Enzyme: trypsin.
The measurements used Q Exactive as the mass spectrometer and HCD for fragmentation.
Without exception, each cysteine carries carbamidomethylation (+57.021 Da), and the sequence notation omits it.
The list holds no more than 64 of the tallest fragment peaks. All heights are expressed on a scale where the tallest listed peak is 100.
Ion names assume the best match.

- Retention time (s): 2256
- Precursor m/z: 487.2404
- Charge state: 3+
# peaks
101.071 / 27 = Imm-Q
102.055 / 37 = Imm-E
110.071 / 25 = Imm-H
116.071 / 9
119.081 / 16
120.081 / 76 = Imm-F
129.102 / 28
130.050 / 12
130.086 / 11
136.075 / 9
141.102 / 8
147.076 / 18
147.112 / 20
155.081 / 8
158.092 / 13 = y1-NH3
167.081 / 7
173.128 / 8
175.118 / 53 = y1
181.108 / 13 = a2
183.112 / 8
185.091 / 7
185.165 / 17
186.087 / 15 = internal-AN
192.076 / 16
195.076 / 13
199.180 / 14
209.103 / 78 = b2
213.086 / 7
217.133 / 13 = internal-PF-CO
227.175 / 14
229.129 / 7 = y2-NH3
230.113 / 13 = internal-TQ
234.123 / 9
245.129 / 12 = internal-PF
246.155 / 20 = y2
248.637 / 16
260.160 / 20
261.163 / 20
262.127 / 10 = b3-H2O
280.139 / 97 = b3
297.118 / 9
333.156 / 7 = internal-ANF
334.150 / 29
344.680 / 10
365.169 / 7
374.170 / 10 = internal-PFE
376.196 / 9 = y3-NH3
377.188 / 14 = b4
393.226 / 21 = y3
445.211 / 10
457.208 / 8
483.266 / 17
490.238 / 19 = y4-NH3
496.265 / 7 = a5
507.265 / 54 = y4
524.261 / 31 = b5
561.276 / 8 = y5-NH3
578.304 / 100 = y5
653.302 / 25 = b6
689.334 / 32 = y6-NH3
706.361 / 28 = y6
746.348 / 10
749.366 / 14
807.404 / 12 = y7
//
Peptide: AHAPFETQANFAR - very strong
PTMs: none
Calculated monoisotopic mass: 1458.7004 Da
Explained intensity: 67%
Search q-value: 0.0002
Order taken from the database: A1-H2